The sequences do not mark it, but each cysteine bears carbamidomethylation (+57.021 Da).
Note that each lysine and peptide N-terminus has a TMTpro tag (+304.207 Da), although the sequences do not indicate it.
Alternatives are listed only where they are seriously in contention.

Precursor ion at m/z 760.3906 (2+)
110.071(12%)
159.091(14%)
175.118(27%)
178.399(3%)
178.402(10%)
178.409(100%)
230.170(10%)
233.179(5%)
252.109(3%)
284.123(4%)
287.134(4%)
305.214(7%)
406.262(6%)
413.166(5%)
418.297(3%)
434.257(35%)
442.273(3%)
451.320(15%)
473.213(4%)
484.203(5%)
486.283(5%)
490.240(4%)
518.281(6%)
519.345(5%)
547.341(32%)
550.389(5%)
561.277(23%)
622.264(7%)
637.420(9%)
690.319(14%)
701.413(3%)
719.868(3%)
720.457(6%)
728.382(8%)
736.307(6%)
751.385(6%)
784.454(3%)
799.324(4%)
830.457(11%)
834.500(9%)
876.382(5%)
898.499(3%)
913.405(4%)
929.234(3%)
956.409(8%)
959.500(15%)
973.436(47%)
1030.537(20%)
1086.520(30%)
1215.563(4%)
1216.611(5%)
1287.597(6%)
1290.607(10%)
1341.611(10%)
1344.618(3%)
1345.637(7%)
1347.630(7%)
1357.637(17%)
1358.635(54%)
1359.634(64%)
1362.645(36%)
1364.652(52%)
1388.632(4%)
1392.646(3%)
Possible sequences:
- ELPGEEAWER (prob. 0.99)
Modified residues: only the fixed ones | Formula: C61[13C]7H103N15[15N]2O22 | Calculated mass: 1518.7639 Da | Precursor error: +1.8 ppm | Organism: Homo sapiens | Stretches of unproven order: none
Fragment ions: y8 at 973.436, b1 at 434.257, b2 at 547.341, y9 at 1086.520, y1 at 175.118, y4 at 561.277, b7 at 1030.537, b6 at 959.500, W immonium at 159.091, y5 at 690.319, b5 at 830.457, y8-NH3 at 956.409, intact tag at 305.214, precursor-H2O++ at 751.385, a1 at 406.262, a2 at 519.345, y7 at 876.382, internal PGEE at 413.166, internal PGEEA at 484.203, b8 at 1216.611, y3-NH3 at 473.213, y3 at 490.240, internal PGE at 284.123, y2-NH3 at 287.134, b4 at 701.413

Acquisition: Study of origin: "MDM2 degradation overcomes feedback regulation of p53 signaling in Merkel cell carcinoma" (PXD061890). Taxonomy: Homo sapiens. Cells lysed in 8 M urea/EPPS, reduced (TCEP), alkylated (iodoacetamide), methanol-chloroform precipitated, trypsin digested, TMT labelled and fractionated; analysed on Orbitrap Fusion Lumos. Protein digestion was performed with trypsin. Measured on Orbitrap Fusion Lumos (HCD).